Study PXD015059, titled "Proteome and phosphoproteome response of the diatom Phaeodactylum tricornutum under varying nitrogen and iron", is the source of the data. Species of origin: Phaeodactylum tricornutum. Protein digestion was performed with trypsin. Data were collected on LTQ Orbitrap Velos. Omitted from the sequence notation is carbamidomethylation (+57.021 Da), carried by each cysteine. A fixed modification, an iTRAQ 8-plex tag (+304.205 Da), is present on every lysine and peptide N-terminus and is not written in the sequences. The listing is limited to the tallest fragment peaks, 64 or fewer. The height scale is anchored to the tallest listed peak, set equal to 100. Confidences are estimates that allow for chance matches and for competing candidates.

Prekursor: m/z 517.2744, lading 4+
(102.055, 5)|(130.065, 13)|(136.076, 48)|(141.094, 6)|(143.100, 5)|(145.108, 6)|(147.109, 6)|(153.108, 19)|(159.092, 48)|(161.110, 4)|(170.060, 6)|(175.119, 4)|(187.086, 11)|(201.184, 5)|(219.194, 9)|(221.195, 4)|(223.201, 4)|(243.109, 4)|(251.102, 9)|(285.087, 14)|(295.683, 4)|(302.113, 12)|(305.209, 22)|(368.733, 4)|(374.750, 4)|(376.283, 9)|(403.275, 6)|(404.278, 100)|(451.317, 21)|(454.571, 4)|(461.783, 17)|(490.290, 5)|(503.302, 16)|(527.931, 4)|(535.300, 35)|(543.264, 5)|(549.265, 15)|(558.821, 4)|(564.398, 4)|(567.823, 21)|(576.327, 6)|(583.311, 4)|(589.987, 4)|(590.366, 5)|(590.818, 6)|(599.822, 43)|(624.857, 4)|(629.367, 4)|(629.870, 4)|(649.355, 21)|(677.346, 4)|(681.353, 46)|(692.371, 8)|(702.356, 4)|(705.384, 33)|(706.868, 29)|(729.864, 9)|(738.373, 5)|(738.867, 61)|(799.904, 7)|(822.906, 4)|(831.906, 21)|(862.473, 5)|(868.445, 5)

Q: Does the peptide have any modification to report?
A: Yes, it is modified: oxidation on M6.

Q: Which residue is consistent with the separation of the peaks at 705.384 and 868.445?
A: Spacing 163.061 -> tyrosine (Y), residue mass 163.063.

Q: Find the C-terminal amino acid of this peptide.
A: Lysine, written K.

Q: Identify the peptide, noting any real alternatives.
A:
  VWDYEM[+15.9949]SVERK 99%

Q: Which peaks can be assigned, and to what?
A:
451.317	y1 +K
368.733	y3^2 +ER
461.783	y5^2 +SV
535.300	y6^2 +M[+15.9949]
599.822	y7^2 +E
681.353	y8^2 +Y
454.571	y8^3
738.867	y9^2 +D
831.906	y10^2 +W
404.278	b1 +V
705.384	b3 +WD
868.445	b4 +Y
503.302	y6-CH4SO^2
567.823	y7-CH4SO^2
590.818	y7-H2O^2
649.355	y8-CH4SO^2
706.868	y9-CH4SO^2
729.864	y9-H2O^2
799.904	y10-CH4SO^2
822.906	y10-H2O^2
376.283	a1
302.113	int. WD
102.055	immonium E
136.076	immonium Y
159.092	immonium W
305.209	cleaved tag

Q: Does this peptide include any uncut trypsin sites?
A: Yes, 1; the enzyme did not cut after R10.